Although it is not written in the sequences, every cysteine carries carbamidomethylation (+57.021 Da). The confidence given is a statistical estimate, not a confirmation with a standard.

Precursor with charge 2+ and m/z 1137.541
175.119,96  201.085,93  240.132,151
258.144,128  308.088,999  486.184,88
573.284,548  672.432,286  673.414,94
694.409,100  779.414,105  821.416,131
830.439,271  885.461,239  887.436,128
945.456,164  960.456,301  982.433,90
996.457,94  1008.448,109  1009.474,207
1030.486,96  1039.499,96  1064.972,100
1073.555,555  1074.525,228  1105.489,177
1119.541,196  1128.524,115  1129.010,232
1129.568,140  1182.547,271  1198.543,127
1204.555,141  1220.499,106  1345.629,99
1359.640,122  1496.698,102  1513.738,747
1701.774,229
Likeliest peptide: AESSEEKPASEVAEEKPAEEK
Match probability: 90%
PTMs: none
Formula: C94H152N24O41
Calculated mass: 2273.0547 Da
Bond coverage: 7 of 20
Protein: Myristoylated alanine-rich C-kinase substrate (marcksb, F6NXD5)
Position in protein: 185-205
Taxon: Danio rerio
Measured neutral mass: 2273.067 Da
Peak identities:
- y5, 573.28
- y9, 1030.49
- y10, 1129.57
- y12, 1345.63
- y14, 1513.74
- y15^2, 821.42
- b2, 201.09
- b16, 1701.77
- y2-18, 258.14
- y14-17, 1496.70
- b5-18, 486.18
- precursor-18^2, 1128.52
- precursor-17^2, 1129.01

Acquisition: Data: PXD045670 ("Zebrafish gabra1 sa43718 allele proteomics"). Taxon: Danio rerio. Proteomics of whole brain homogenates from zebrafish larvae carrying the gabra1 sa43718 nonsense allele compared with wildtype siblings. Pools of nine brains per genotype with two biological replicates were analysed to find proteins with abnormal expression after loss of gabra1 function. Conditions of this sample: material: whole brain homogenate. The peptides result from digestion with trypsin. MS instrument: Q Exactive.